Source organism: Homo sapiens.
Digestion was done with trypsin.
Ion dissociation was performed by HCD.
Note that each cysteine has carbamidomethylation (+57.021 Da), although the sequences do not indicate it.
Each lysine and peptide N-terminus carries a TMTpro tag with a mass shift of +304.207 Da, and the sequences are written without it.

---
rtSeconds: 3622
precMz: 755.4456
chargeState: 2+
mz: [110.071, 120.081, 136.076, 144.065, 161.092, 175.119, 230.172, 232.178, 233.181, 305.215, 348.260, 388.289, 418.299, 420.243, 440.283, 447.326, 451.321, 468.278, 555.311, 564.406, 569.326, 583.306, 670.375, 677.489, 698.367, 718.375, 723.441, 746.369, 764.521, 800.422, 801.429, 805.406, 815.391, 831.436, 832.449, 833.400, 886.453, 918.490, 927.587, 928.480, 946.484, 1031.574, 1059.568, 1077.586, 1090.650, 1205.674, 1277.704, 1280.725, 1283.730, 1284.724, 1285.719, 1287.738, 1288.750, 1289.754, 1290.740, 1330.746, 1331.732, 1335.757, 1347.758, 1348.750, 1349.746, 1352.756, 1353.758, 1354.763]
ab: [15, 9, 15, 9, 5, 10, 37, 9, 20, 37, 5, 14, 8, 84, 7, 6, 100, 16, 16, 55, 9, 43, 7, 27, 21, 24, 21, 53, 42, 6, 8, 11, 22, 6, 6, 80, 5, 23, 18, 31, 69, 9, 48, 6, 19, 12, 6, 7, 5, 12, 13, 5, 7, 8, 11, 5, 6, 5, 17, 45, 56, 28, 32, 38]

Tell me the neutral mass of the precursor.
A neutral mass of 1508.877 Da follows from (m/z − 1.00728) × 2.

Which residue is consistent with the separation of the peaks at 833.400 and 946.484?
The gap is 113.084, which matches leucine or isoleucine (L/I), residue mass 113.084.

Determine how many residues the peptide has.
Number of residues: 7.

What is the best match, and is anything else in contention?
DYYSLIK
Assignment confidence: 99%

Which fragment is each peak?
451.321 (y1), 564.406 (y2), 677.489 (y3), 764.521 (y4), 927.587 (y5), 1090.650 (y6), 420.243 (b1), 583.306 (b2), 746.369 (b3), 833.400 (b4), 946.484 (b5), 1059.568 (b6), 815.391 (b4-H2O), 928.480 (b5-H2O), 555.311 (a2), 718.375 (a3), 805.406 (a4), 918.490 (a5), 1031.574 (a6), 136.076 (imm(Y)), 305.215 (whole tag)

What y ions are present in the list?
y1, y2, y3, y4, y5 and y6.

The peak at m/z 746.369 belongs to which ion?
The ion b3 accounts for m/z 746.369: the first 3 residues (DYY), charge 1+.

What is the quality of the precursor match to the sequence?
Error +2.0 ppm vs. calculated m/z 755.4441.